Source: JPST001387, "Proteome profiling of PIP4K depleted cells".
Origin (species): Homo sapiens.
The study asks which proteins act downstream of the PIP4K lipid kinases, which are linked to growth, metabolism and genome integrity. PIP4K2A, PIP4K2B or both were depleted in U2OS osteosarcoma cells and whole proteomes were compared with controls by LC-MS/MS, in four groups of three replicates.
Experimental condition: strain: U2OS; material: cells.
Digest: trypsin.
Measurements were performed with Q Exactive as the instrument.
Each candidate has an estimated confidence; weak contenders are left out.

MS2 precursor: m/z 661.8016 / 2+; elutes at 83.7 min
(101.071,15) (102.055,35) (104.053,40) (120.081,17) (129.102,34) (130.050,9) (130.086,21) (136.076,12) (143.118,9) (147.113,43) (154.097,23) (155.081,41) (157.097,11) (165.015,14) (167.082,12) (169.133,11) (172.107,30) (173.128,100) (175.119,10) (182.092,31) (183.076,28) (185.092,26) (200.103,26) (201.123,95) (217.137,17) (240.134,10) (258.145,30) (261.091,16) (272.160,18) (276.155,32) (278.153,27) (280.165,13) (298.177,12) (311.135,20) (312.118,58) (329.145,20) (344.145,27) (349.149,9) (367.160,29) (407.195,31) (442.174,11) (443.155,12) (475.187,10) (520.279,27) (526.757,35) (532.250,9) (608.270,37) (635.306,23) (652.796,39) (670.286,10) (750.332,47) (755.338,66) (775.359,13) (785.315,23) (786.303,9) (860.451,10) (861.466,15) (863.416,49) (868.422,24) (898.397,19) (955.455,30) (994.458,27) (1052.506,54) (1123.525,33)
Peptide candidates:
1) QAEMLDDLMEK, very strong
Mods: none
Chemical formula: C54H91N13O21S2
Calculated mass: 1321.5894 Da
Intensity explained: 52%
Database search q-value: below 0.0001
From protein: Adenylate kinase 2, mitochondrial (AK2, P54819)
Position in protein: 107-117
Measured neutral mass: 1321.589 Da
Order not shown by the fragments: Q1-A2
Peak assignments:
101.07 a1
102.06 E immonium
104.05 M immonium
129.10 y1-H2O
130.09 y1-NH3
147.11 y1
172.11 a2
182.09 b2-H2O
183.08 b2-NH3
200.10 b2
258.15 y2-H2O
261.09 internal EM
276.16 y2
311.14 b3-H2O
312.12 b3-NH3
329.15 b3
344.15 internal LDD
367.16 y6-NH3 2+
407.20 y3
442.17 b4-H2O
443.16 b4-NH3
475.19 internal MLDD
520.28 y4
635.31 y5
652.80 p-H2O 2+
670.29 b6-H2O
750.33 y6
785.32 b7-H2O
786.30 b7-NH3
863.42 y7
898.40 b8-H2O
994.46 y8